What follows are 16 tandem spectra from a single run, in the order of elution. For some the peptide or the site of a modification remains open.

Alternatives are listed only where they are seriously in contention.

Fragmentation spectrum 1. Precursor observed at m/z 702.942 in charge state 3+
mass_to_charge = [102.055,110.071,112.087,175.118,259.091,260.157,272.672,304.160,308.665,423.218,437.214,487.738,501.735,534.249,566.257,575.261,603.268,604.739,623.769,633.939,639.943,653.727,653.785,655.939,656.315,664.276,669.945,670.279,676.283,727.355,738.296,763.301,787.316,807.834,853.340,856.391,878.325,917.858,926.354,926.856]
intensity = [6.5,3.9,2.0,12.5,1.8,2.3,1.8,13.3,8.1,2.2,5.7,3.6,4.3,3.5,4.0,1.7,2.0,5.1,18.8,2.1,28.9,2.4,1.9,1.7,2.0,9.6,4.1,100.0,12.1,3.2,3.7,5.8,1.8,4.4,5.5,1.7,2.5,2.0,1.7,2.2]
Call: [TMT6plex]-DRDGAEEEDC[Carbamidomethyl]S[Phospho]TEER (confidence 0.98)
Modifications: a TMT 6/10/11-plex tag on the N-terminus, carbamidomethylation on C10 and phosphorylation on S11 | Share of listed intensity explained: 69% | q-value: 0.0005 | Protein: alpha-1,2-Mannosidase (edem3, A0A8N7T766) | Observed mass: 2105.804 Da
Annotated peaks: {"670.279": "precursor-H3PO4^3+", "623.769": "b9^2+", "304.160": "y2", "175.118": "y1", "308.665": "b3^2+", "102.055": "immonium E", "763.301": "y6-H3PO4", "437.214": "b6^2+", "853.340": "b13-H3PO4^2+", "501.735": "b7^2+", "566.257": "b8^2+", "738.296": "b11-H3PO4^2+", "534.249": "y4", "727.355": "b5-NH3", "878.325": "y7-H3PO4", "656.315": "b4-NH3", "603.268": "y5-H3PO4", "917.858": "b14-H3PO4^2+", "112.087": "immonium R-NH3", "259.091": "internal-EE", "856.391": "b6-NH3"}

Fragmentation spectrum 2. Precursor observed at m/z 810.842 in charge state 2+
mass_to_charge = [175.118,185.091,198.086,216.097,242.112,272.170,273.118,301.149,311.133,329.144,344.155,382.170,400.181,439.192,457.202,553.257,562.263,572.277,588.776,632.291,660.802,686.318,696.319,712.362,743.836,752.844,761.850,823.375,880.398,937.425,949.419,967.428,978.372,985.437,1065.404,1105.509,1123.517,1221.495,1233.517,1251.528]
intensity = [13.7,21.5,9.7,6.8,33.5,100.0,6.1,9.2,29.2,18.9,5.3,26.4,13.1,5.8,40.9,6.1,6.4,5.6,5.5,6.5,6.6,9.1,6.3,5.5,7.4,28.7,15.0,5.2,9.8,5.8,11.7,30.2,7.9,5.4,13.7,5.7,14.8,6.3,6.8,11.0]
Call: [Acetyl]-AAGSAGVSGHNSGSS[Phospho]PR (confidence 0.90); [Acetyl]-AAGSAGVSGHNSGS[Phospho]SPR (confidence 0.05)
Same sequence; the site is what is uncertain.
Modifications: acetylation on the N-terminus and phosphorylation on S15 | Share of listed intensity explained: 81% | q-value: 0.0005 | Protein: Regulation of nuclear pre-mRNA domain-containing protein 2 (rprd2a, Q6PGU3) | Observed mass: 1619.669 Da
Annotated peaks, taking the likeliest candidate: {"272.170": "y2", "457.202": "b6", "242.112": "b3", "967.428": "y10-H3PO4", "311.133": "b4-H2O", "382.170": "b5-H2O", "185.091": "b2", "329.144": "b4", "761.850": "precursor-H3PO4^2+", "1123.517": "y12-H3PO4", "1065.404": "y10", "175.118": "y1", "400.181": "b5", "1251.528": "b15-H3PO4", "880.398": "y9-H3PO4", "198.086": "internal-AGS-H2O", "301.149": "a4", "686.318": "y7-H3PO4", "978.372": "y9", "216.097": "internal-AGS", "562.263": "y12-H3PO4^2+", "1221.495": "y12", "273.118": "internal-GSAG", "439.192": "b6-H2O", "572.277": "y6-H3PO4", "823.375": "y8-H3PO4"}

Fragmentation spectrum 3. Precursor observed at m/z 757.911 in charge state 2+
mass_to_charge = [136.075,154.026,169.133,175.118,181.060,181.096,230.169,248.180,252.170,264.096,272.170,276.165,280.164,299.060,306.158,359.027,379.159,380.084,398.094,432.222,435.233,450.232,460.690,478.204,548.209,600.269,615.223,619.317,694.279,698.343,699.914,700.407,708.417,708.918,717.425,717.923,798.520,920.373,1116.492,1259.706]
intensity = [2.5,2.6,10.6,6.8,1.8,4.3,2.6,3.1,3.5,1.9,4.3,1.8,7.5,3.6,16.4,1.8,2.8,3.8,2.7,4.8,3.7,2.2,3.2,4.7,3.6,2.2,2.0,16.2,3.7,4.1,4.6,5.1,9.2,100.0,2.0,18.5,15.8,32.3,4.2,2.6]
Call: [TMT6plex]-K[TMT6plex]AAS[Phospho]PSPYR (confidence 0.90)
Modifications: a TMT 6/10/11-plex tag on the N-terminus, a TMT 6/10/11-plex tag on K1 and phosphorylation on S4 | Share of listed intensity explained: 45% | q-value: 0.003 | Protein: Cyclin-dependent kinase 12 (cdk12, F1R6Y1) | Observed mass: 1513.807 Da
Annotated peaks: {"708.918": "precursor-H3PO4^2+", "619.317": "y5", "798.520": "b4-H3PO4", "175.118": "y1", "435.233": "y3", "230.169": "whole tag", "136.075": "immonium Y"}

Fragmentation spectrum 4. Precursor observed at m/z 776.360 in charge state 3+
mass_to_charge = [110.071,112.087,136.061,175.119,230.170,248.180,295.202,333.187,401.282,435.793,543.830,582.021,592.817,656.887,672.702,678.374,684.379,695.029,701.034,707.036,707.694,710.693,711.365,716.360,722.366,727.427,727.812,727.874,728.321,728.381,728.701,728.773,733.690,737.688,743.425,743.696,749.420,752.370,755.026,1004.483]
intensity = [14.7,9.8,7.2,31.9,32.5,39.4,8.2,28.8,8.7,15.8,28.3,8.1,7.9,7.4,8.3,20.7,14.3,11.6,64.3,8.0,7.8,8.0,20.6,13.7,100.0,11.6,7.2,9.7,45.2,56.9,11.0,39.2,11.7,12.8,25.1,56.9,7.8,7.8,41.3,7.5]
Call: [TMT6plex]-K[TMT6plex]TLS[Phospho]TDM[Oxidation]SQGEM[Oxidation]DTGR (confidence 0.85)
Modifications: a TMT 6/10/11-plex tag on the N-terminus, a TMT 6/10/11-plex tag on K1, phosphorylation on S4, oxidation on M7 and oxidation on M12 | Share of listed intensity explained: 30% | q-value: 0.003 | Protein: R3H domain-containing protein 1 isoform X1 (r3hdm1, A0AC58IGU8) | Observed mass: 2326.058 Da
Annotated peaks: {"743.696": "precursor-H3PO4^3+", "755.026": "precursor-CH4SO^3+", "230.170": "whole tag", "175.119": "y1", "333.187": "y3", "543.830": "b6-H3PO4^2+", "435.793": "b4-H3PO4^2+", "112.087": "immonium R-NH3", "401.282": "b3^2+", "592.817": "b6^2+"}

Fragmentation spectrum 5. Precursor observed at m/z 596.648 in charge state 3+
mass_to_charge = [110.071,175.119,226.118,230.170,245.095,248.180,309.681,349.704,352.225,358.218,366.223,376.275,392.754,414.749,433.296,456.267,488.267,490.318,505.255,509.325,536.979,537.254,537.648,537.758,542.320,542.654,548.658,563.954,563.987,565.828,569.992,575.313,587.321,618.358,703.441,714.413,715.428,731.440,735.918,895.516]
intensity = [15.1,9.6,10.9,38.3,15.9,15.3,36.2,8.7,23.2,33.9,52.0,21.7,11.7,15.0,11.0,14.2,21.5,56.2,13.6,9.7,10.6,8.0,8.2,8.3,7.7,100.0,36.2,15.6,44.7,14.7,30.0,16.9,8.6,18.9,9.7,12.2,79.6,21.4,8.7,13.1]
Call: [TMT6plex]-RYS[Phospho]LPM[Oxidation]PQGGK[TMT6plex] (confidence 0.99)
Modifications: a TMT 6/10/11-plex tag on the N-terminus, phosphorylation on S3, oxidation on M6 and a TMT 6/10/11-plex tag on K11 | Share of listed intensity explained: 59% | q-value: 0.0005 | Protein: RNA-binding protein NOB1 (nob1, I3ISV3) | Observed mass: 1786.922 Da
Annotated peaks: {"715.428": "y5", "490.318": "y3", "366.223": "b4-H3PO4^2+", "563.987": "precursor-H3PO4^3+", "230.170": "whole tag", "309.681": "b3-H3PO4^2+", "358.218": "y5^2+", "376.275": "y1", "488.267": "b6-H3PO4^2+", "731.440": "b4-H3PO4", "618.358": "b3-H3PO4", "575.313": "precursor-CH4SO^3+", "245.095": "internal-PM[Oxidation]", "414.749": "b5-H3PO4^2+", "895.516": "y7-CH4SO", "433.296": "y2", "226.118": "internal-PQ", "349.704": "y5-NH3^2+", "537.758": "b6^2+ M+1", "537.254": "b6^2+"}

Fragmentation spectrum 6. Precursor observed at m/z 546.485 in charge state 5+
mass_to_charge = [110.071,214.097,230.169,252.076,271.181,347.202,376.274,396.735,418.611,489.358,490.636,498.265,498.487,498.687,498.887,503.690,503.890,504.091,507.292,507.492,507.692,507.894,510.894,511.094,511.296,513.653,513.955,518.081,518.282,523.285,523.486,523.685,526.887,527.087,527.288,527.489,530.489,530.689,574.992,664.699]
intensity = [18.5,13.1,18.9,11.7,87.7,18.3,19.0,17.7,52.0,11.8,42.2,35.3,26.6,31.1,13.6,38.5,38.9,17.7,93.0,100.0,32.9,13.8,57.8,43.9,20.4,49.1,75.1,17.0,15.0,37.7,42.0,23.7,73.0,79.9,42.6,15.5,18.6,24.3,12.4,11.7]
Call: [TMT6plex]-HRTS[Phospho]VS[Phospho]SDTDLK[TMT6plex]LELRPR (confidence 0.25); [TMT6plex]-HRTS[Phospho]VSS[Phospho]DTDLK[TMT6plex]LELRPR (confidence 0.25); [TMT6plex]-HRTS[Phospho]VSSDT[Phospho]DLK[TMT6plex]LELRPR (confidence 0.10); [TMT6plex]-HRT[Phospho]SVSS[Phospho]DTDLK[TMT6plex]LELRPR (confidence 0.10)
Same sequence; the site is what is uncertain.
Observed mass: 2727.389 Da
Annotated peaks, taking the likeliest candidate: {"271.181": "y4^2+", "527.087": "precursor-H3PO4^5+ M+1", "526.887": "precursor-H3PO4^5+", "418.611": "y8^3+", "527.288": "precursor-H3PO4^5+ M+2", "490.636": "y10^3+", "230.169": "whole tag", "110.071": "immonium H", "347.202": "b4-H3PO4^2+", "396.735": "b5-H3PO4^2+", "527.489": "precursor-H3PO4^5+ M+3"}

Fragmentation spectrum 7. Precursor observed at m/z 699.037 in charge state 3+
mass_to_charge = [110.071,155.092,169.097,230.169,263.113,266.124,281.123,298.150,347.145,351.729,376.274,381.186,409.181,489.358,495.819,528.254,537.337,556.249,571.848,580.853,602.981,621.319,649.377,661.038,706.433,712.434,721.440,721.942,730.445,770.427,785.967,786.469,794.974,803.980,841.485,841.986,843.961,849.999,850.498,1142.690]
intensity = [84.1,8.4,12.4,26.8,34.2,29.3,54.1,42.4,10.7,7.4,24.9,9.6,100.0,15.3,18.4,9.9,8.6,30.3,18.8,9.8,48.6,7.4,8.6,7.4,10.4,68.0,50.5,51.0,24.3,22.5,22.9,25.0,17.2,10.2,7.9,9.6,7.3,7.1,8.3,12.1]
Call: [Acetyl]-THQFPALST[Phospho]EQK[TMT6plex]K[TMT6plex] (confidence 0.85); [Acetyl]-THQFPALS[Phospho]TEQK[TMT6plex]K[TMT6plex] (confidence 0.10)
Same sequence; the site is what is uncertain.
Modifications: acetylation on the N-terminus, phosphorylation on T9, a TMT 6/10/11-plex tag on K12 and a TMT 6/10/11-plex tag on K13 | Share of listed intensity explained: 61% | Protein: Fructose-bisphosphate aldolase B (aldob, Q8JH71) | Observed mass: 2094.089 Da
Annotated peaks, taking the likeliest candidate: {"409.181": "b3", "110.071": "immonium H", "281.123": "b2", "721.942": "y9-H3PO4^2+ M+1", "721.440": "y9-H3PO4^2+", "263.113": "b2-H2O", "556.249": "b4", "266.124": "internal-HQ", "230.169": "whole tag", "376.274": "y1", "770.427": "y9^2+", "495.819": "y4^2+", "794.974": "y10-H3PO4^2+", "169.097": "internal-PA", "528.254": "a4", "580.853": "y6-H3PO4^2+", "381.186": "a3", "537.337": "y5-H3PO4^2+", "843.961": "y10^2+"}

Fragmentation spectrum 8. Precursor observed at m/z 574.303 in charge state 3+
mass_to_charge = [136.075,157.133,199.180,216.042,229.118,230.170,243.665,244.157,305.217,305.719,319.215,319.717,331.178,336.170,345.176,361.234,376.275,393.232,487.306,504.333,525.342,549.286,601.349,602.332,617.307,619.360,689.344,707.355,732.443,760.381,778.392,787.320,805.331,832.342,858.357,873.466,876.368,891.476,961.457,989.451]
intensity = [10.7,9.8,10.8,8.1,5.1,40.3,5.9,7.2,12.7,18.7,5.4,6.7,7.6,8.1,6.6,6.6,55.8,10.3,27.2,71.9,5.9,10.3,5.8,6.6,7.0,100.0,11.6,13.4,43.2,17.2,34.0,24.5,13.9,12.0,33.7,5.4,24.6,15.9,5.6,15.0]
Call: [TMT6plex]-YS[Phospho]SGTAIIDQK[TMT6plex] (confidence 0.55); [TMT6plex]-YSS[Phospho]GTAIIDQK[TMT6plex] (confidence 0.45)
Same sequence; the site is what is uncertain.
Protein: Trafficking protein particle complex subunit 10 (trappc10, A0AC58GUB8) | Observed mass: 1719.887 Da
Annotated peaks, taking the likeliest candidate: {"619.360": "y3", "504.333": "y2", "376.275": "y1", "732.443": "y4", "230.170": "whole tag", "778.392": "b6-H3PO4", "858.357": "b6-H2O", "487.306": "y2-NH3", "876.368": "b6", "787.320": "b5-H2O", "891.476": "b7-H3PO4", "989.451": "b7", "805.331": "b5", "707.355": "b5-H3PO4", "136.075": "immonium Y", "393.232": "b1", "549.286": "b3-H3PO4", "244.157": "y2-NH3^2+", "602.332": "y3-NH3", "601.349": "y3-H2O", "961.457": "a7", "229.118": "internal-ID"}

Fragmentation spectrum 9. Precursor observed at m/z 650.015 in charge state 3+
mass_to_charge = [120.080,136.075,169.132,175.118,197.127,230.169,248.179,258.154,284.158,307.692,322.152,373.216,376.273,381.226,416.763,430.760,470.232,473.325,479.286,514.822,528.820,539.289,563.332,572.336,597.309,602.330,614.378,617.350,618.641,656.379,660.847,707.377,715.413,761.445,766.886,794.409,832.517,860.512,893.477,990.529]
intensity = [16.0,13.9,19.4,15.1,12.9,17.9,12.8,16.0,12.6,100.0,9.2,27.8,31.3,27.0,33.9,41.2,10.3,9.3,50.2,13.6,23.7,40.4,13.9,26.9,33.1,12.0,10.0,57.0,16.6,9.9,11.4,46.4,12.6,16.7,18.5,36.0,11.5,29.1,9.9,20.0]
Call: [TMT6plex]-RIDFVPVSPAPS[Phospho]PTR (confidence 0.95)
Modifications: a TMT 6/10/11-plex tag on the N-terminus and phosphorylation on S12 | Share of listed intensity explained: 75% | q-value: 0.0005 | Protein: Protein FAM122B isoform X1 (pabir2, A0A8M2BKI5) | Observed mass: 1947.023 Da
Annotated peaks: {"307.692": "b3^2+", "617.350": "precursor-H3PO4^3+", "479.286": "b6^2+", "707.377": "y7-H3PO4", "430.760": "b5^2+", "539.289": "y5-H3PO4", "794.409": "y8-H3PO4", "860.512": "b5", "373.216": "y3", "381.226": "b4^2+", "572.336": "b8^2+", "528.820": "b7^2+", "990.529": "y10-H3PO4", "169.132": "internal-VP-CO", "230.169": "whole tag", "761.445": "b4", "258.154": "y2-H2O", "120.080": "immonium F", "175.118": "y1", "563.332": "b8-H2O^2+", "197.127": "internal-VP", "284.158": "internal-PVS", "832.517": "a5", "614.378": "b3", "893.477": "y9-H3PO4", "656.379": "b10^2+"}

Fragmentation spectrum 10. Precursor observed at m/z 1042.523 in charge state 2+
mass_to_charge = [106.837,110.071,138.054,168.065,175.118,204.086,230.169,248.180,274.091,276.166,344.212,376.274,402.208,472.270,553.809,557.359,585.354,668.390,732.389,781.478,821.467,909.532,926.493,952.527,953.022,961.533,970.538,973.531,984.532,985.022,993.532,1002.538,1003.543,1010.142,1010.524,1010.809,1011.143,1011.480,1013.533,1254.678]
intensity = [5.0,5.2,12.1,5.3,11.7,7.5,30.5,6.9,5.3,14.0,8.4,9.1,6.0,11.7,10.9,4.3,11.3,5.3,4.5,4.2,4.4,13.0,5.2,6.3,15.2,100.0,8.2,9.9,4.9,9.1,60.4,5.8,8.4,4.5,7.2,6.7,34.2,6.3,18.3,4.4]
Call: [TMT6plex]-NQLM[Oxidation]LQPSSNLLGS[Phospho]TR (confidence 0.85); [TMT6plex]-NQLM[Oxidation]LQPSS[Phospho]NLLGSTR (confidence 0.05)
Same sequence; the site is what is uncertain.
Modifications: a TMT 6/10/11-plex tag on the N-terminus, oxidation on M4 and phosphorylation on S14 | Share of listed intensity explained: 44% | Protein: Uncharacterized protein si:ch211-106k21.5 isoform X1 (si:ch211-106k21.5, A0A8M1Q782) | Observed mass: 2083.031 Da
Annotated peaks, taking the likeliest candidate: {"993.532": "precursor-H3PO4^2+", "230.169": "whole tag", "1013.533": "y10-H3PO4", "276.166": "y2", "909.532": "b6-CH4SO", "472.270": "b2", "175.118": "y1", "585.354": "b3", "973.531": "b6", "344.212": "b1", "1010.524": "precursor-CH4SO^2+", "402.208": "y4-H3PO4", "668.390": "b4-CH4SO", "732.389": "b4", "1254.678": "y12-H3PO4", "557.359": "a3", "781.478": "b5-CH4SO"}

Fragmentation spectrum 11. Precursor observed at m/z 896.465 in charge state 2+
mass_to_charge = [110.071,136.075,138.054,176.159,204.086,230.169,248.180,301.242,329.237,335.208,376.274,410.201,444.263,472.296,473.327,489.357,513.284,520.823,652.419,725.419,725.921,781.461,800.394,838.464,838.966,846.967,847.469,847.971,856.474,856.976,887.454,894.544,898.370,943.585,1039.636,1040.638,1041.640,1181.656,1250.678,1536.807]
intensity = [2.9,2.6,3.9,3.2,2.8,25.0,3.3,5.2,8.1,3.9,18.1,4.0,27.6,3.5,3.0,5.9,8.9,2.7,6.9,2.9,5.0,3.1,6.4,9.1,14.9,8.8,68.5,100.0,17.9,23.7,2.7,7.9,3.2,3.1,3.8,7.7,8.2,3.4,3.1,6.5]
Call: [TMT6plex]-VDS[Phospho]TADLEYLK[TMT6plex] (confidence 0.99)
Modifications: a TMT 6/10/11-plex tag on the N-terminus, phosphorylation on S3 and a TMT 6/10/11-plex tag on K11 | Share of listed intensity explained: 68% | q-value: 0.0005 | Protein: AMP deaminase (ampd2a, A0A8M1REB8) | Observed mass: 1790.915 Da
Annotated peaks: {"847.971": "precursor-H3PO4^2+ M+1", "847.469": "precursor-H3PO4^2+", "444.263": "b2", "230.169": "whole tag", "376.274": "y1", "513.284": "b3-H3PO4", "329.237": "b1", "894.544": "y5", "652.419": "y3", "800.394": "b6-H3PO4", "489.357": "y2", "301.242": "a1", "1181.656": "y8", "898.370": "b6", "781.461": "y4", "1250.678": "y9-H3PO4", "887.454": "precursor-H2O^2+", "136.075": "immonium Y"}

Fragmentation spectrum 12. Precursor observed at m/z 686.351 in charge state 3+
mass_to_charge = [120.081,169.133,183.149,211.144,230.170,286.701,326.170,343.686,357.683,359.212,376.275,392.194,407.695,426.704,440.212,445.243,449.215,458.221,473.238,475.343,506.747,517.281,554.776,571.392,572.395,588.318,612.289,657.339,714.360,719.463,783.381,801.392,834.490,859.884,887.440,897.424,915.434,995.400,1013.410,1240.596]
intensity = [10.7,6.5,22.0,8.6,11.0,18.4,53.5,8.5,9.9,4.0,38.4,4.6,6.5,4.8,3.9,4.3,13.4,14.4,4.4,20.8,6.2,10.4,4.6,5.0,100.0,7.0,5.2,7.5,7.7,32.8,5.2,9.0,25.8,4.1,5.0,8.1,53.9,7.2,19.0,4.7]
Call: [TMT6plex]-ESAAS[Phospho]GSNPLDFPVK[TMT6plex] (confidence 0.95)
Modifications: a TMT 6/10/11-plex tag on the N-terminus, phosphorylation on S5 and a TMT 6/10/11-plex tag on K15 | Share of listed intensity explained: 81% | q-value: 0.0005 | Protein: Eukaryotic translation initiation factor 3 subunit H-A (eif3ha, Q6AXJ2) | Observed mass: 2056.031 Da
Annotated peaks: {"572.395": "y3", "915.434": "b8-H3PO4", "326.170": "internal-PLD", "376.275": "y1", "719.463": "y4", "834.490": "y5", "183.149": "internal-PL-CO", "475.343": "y2", "1013.410": "b8", "286.701": "y3^2+", "230.170": "whole tag", "120.081": "immonium F", "517.281": "b3", "801.392": "b7-H3PO4", "211.144": "internal-PL", "714.360": "b6-H3PO4", "657.339": "b5-H3PO4", "995.400": "b8-H2O", "588.318": "b4", "1240.596": "b11-H3PO4", "473.238": "internal-PLDF", "359.212": "b1", "440.212": "internal-NPLD"}

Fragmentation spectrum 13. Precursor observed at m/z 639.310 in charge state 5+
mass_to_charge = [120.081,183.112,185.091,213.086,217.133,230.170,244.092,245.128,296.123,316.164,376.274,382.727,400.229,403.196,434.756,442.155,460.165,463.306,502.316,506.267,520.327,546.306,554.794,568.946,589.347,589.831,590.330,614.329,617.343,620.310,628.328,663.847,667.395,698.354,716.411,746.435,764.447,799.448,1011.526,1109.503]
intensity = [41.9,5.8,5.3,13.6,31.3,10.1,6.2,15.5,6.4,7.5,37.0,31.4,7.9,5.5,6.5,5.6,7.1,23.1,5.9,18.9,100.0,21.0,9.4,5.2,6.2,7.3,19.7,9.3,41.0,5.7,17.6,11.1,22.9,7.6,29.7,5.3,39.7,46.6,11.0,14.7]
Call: [TMT6plex]-TTNAVT[Phospho]PDPFASSSGNLQDTDPFGSK[TMT6plex] (confidence 0.90)
Modifications: a TMT 6/10/11-plex tag on the N-terminus, phosphorylation on T6 and a TMT 6/10/11-plex tag on K26 | Share of listed intensity explained: 80% | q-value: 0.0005 | Protein: Epidermal growth factor receptor substrate 15 isoform X1 (eps15, A0ACD6B674) | Observed mass: 3191.514 Da
Annotated peaks: {"520.327": "y3", "799.448": "b6-H3PO4", "120.081": "immonium F", "617.343": "b4", "764.447": "y5", "376.274": "y1", "382.727": "y5^2+", "217.133": "internal-PF-CO", "716.411": "b5", "463.306": "y2", "667.395": "y4", "546.306": "b3", "245.128": "internal-PF", "1109.503": "b8", "213.086": "internal-PD", "1011.526": "b8-H3PO4", "230.170": "whole tag", "316.164": "internal-PFA", "460.165": "internal-QDTD", "244.092": "internal-QD", "589.347": "a4", "502.316": "y3-H2O", "403.196": "internal-PFAS", "746.435": "y5-H2O", "185.091": "internal-PD-CO"}

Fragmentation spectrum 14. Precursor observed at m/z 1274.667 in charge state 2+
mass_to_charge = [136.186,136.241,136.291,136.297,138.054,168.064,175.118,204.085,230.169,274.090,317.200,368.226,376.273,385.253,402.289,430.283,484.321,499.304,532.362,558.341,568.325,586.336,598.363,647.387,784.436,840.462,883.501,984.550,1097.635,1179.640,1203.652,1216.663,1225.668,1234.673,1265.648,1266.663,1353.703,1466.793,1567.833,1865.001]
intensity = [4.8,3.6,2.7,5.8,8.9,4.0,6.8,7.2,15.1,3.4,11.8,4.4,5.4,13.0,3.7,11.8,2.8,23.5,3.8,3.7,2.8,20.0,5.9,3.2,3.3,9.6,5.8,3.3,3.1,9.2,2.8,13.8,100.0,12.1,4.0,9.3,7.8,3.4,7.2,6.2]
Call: [TMT6plex]-SLS[Phospho]SPTVTLSSPLEGANNVPIR (confidence 0.60); [TMT6plex]-SLSS[Phospho]PTVTLSSPLEGANNVPIR (confidence 0.35)
Same sequence; the site is what is uncertain.
Protein: E3 ubiquitin-protein ligase NEDD4-like (nedd4l, A0A8M9PD40) | Observed mass: 2547.319 Da
Annotated peaks, taking the likeliest candidate: {"1225.668": "precursor-H3PO4^2+", "499.304": "b3-H3PO4", "586.336": "b4-H3PO4", "230.169": "whole tag", "385.253": "y3", "430.283": "b2", "317.200": "b1", "840.462": "y8", "1266.663": "y12", "1179.640": "y11", "1353.703": "y13", "1567.833": "y15", "175.118": "y1", "1865.001": "y18", "598.363": "y5", "883.501": "b7-H3PO4", "368.226": "y3-NH3", "1265.648": "precursor-H2O^2+", "402.289": "a2", "1466.793": "y14", "984.550": "b8-H3PO4", "784.436": "b6-H3PO4", "1097.635": "b9-H3PO4", "484.321": "y4"}

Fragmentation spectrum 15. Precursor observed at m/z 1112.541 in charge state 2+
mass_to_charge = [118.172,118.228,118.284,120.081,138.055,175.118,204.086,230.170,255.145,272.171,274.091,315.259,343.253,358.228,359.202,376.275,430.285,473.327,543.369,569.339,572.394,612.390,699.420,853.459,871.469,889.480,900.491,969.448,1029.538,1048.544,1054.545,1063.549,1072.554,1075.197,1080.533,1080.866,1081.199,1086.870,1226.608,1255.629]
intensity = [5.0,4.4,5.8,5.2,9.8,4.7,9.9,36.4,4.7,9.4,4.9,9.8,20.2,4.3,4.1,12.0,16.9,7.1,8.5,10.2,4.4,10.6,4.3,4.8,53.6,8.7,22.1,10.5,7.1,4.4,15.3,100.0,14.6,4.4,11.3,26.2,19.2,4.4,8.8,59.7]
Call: [TMT6plex]-LSIS[Phospho]SGDPEEPFSPLSPR (confidence 0.60); [TMT6plex]-LSISS[Phospho]GDPEEPFSPLSPR (confidence 0.40)
Same sequence; the site is what is uncertain.
Protein: Lymphocyte specific protein 1 b isoform 1 (lsp1b, A0A0G2KYR2) | Observed mass: 2223.067 Da
Annotated peaks, taking the likeliest candidate: {"1063.549": "precursor-H3PO4^2+", "1255.629": "y11", "871.469": "b7-H3PO4", "230.170": "whole tag", "900.491": "y8", "343.253": "b1", "430.285": "b2", "612.390": "b4-H3PO4", "969.448": "b7", "569.339": "y5", "315.259": "a1", "272.171": "y2", "1226.608": "b10-H3PO4", "543.369": "b3", "1029.538": "y9", "120.081": "immonium F", "255.145": "y2-NH3", "175.118": "y1", "699.420": "b5-H3PO4", "359.202": "y3"}

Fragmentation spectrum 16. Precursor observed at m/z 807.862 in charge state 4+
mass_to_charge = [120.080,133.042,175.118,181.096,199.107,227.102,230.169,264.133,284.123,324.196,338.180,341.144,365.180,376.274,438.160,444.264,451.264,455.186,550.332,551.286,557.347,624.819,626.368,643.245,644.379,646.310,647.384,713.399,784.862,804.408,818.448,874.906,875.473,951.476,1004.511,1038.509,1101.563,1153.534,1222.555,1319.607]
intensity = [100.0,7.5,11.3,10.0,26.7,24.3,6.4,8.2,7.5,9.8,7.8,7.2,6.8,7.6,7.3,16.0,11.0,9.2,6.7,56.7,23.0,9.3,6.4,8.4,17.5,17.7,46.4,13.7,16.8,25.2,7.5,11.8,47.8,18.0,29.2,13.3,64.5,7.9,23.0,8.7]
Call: [TMT6plex]-DVLSC[Carbamidomethyl]FSDS[Phospho]PPST[Phospho]PTFPEGGNPVLYR (confidence 0.50); [TMT6plex]-DVLSC[Carbamidomethyl]FSDS[Phospho]PPS[Phospho]TPTFPEGGNPVLYR (confidence 0.35); [TMT6plex]-DVLSC[Carbamidomethyl]FSDS[Phospho]PPSTPT[Phospho]FPEGGNPVLYR (confidence 0.05)
Same sequence; the site is what is uncertain.
Protein: acetyl-CoA carboxylase (acaca, A0A8M9PK80) | Observed mass: 3227.419 Da
Annotated peaks, taking the likeliest candidate: {"120.080": "immonium F", "1101.563": "y10", "551.286": "y10^2+", "875.473": "y8", "647.384": "y5", "1004.511": "y9", "199.107": "internal-PT", "804.408": "b5", "227.102": "internal-PE", "557.347": "b3", "1222.555": "b9-H3PO4", "951.476": "b6", "644.379": "b4", "444.264": "b2", "1038.509": "b7", "175.118": "y1", "451.264": "y3", "181.096": "internal-PT-H2O", "324.196": "y5^2+", "624.819": "y11^2+", "455.186": "internal-PEGGN", "1319.607": "b10-H3PO4", "1153.534": "b8", "338.180": "y2", "133.042": "immonium C(cam)", "284.123": "internal-PEG", "818.448": "y7", "341.144": "internal-PEGG", "550.332": "y4", "230.169": "whole tag", "626.368": "b4-H2O"}

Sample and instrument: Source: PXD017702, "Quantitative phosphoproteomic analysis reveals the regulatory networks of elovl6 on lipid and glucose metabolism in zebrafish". Sample: Danio rerio. Liver lysis in 8 M urea, trypsin digestion, TMT labelling and pooling, high-pH reverse-phase fractionation into 6 fractions, IMAC phosphopeptide enrichment; nanoLC (EASY-nLC 1000) Q Exactive Plus DDA, HCD. Experimental condition: material: liver; extract: IMAC phosphopeptide enrichment; tmt mix: wild type and elovl6 knockout livers. Digest: trypsin. Instrument = Q Exactive Plus; fragmentation = HCD.